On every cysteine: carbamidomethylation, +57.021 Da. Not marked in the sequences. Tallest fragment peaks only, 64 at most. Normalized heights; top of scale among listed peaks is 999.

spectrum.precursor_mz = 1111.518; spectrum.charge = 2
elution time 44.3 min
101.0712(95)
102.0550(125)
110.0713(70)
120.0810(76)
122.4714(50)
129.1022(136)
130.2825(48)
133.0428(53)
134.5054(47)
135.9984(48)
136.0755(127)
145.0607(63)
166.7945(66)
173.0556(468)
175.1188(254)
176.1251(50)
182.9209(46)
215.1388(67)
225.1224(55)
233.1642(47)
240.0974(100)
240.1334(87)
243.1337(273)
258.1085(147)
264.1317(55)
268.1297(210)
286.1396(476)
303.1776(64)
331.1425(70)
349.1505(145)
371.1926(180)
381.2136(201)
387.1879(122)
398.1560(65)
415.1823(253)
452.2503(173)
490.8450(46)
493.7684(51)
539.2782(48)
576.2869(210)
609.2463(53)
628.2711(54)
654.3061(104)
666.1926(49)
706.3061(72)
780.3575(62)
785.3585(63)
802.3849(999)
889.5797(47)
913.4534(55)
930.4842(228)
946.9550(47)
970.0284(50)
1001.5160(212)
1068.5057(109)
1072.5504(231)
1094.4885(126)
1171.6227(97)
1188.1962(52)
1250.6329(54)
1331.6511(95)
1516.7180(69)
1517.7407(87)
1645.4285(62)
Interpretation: (carb)-ELEQYGQCVAAKPESWQR (0.99)
PTMs: carbamylation on the N-terminus
Molecular formula: C95H144N28O32S
Theoretical neutral mass: 2221.0222 Da
Share of listed intensity explained: 70%
Bonds covered: 13 of 17
Species: Homo sapiens
Observed mass: 2221.021 Da
Residues the ladder does not order: Q4-Y5, G6-Q7, P13-E14, S15-W16
Ion assignments: 175.1188 [y1]; 303.1776 [y2]; 576.2869 [y4]; 802.3849 [y6]; 930.4842 [y7]; 1001.5160 [y8]; 1072.5504 [y9]; 1171.6227 [y10]; 1331.6511 [y11]; 173.0556 [b1]; 286.1396 [b2]; 415.1823 [b3]; 706.3061 [b5]; 785.3585 [y6-NH3]; 913.4534 [y7-NH3]; 268.1297 [b2-H2O]; 145.0607 [a1]; 387.1879 [a3]; 215.1388 [LE-CO internal]; 225.1224 [LE-H2O internal]; 240.0974 [EQ-H2O internal]; 243.1337 [LE internal]; 258.1085 [EQ internal]; 331.1425 [CVA internal]; 349.1505 [QYG internal]; 371.1926 [LEQ internal]; 628.2711 [PESWQ internal]; 101.0712 [Imm-Q]; 102.0550 [Imm-E]; 133.0428 [Imm-C(cam)]; 136.0755 [Imm-Y]

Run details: Derived from Homo sapiens. Sample details: clinical group: histologically normal; time: adult; material: monocytes; extract: basic reversed-phase peptide fractionation; method: basic reversed-phase fractionation, LTQ Orbitrap Velos; fraction: 14. Proteolytic enzyme: trypsin. These are HCD spectra.